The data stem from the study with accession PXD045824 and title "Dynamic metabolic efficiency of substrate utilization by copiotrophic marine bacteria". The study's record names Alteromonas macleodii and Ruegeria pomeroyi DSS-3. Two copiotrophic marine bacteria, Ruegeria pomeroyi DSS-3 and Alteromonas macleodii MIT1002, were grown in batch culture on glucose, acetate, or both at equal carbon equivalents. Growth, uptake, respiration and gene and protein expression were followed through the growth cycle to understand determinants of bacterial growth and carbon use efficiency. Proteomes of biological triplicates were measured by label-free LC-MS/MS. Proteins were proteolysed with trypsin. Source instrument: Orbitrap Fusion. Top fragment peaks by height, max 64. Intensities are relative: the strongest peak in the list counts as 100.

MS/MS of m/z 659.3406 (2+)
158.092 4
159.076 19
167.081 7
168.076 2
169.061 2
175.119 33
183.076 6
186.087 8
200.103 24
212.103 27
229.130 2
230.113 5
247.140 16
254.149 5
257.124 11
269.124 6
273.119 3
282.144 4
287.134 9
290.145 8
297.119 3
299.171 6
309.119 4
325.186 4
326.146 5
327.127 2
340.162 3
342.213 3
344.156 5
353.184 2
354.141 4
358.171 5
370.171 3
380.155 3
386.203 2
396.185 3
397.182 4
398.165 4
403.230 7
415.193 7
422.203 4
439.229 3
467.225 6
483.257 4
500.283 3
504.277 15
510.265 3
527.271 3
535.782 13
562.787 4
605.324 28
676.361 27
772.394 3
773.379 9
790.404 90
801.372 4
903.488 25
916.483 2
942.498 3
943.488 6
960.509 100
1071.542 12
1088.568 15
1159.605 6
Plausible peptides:
1. ASAQGINATTLDR, probability 99%
Modifications: none
Monoisotopic mass: 1316.6684 Da
Mass error: -1.4 ppm
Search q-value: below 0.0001
Taxon: Ruegeria pomeroyi
Precursor neutral mass: 1316.667 Da
Annotated peaks:
158.092 4 y_1-NH3
159.076 19 b_2
167.081 7 ?
168.076 2 ?
169.061 2 ?
175.119 33 y_1
183.076 6 ?
186.087 8 int. QG
200.103 24 int. AQ
212.103 27 b_3-H2O
229.130 2 ?
230.113 5 b_3
247.140 16 ?
254.149 5 ?
257.124 11 int. AQG
269.124 6 int. SAQ-H2O
273.119 3 y_2-NH3
282.144 4 ?
287.134 9 int. SAQ
290.145 8 y_2
297.119 3 ?
299.171 6 int. QGI
309.119 4 ?
325.186 4 ?
326.146 5 ?
327.127 2 ?
340.162 3 b_4-H2O
342.213 3 ?
344.156 5 int. SAQG
353.184 2 ?
354.141 4 ?
358.171 5 b_4
370.171 3 ?
380.155 3 ?
386.203 2 y_3-NH3
396.185 3 ?
397.182 4 b_5-H2O
398.165 4 b_5-NH3
403.230 7 y_3
415.193 7 b_5
422.203 4 ?
439.229 3 ?
467.225 6 ?
483.257 4 ?
500.283 3 ?
504.277 15 y_4
510.265 3 b_6-H2O
527.271 3 ?
535.782 13 y_10-H2O++
562.787 4 ?
605.324 28 y_5
676.361 27 y_6
772.394 3 y_7-H2O
773.379 9 y_7-NH3
790.404 90 y_7
801.372 4 ?
903.488 25 y_8
916.483 2 ?
942.498 3 y_9-H2O
943.488 6 y_9-NH3
960.509 100 y_9
1071.542 12 y_10-NH3
1088.568 15 y_10
1159.605 6 y_11